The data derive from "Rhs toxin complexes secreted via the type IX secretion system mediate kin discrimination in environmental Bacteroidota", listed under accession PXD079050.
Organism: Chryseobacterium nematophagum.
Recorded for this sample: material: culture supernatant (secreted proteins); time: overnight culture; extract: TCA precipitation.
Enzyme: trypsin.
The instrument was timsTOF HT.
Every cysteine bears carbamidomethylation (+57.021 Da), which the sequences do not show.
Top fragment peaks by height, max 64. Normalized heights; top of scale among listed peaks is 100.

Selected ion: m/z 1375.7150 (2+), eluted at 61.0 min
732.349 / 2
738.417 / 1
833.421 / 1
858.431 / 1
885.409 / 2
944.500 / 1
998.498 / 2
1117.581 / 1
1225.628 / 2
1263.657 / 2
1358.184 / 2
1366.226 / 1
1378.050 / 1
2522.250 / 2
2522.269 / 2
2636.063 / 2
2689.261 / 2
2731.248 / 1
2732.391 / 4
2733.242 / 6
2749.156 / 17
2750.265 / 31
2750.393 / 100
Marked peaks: 2750.393: prec, 998.498: b9, 885.409: b8, 1225.628: b11, 732.349: y6, 944.500: y8
Candidate: NLPNMSEVIINPQLENIVQNVDEK [0.60] / something unlisted [0.40]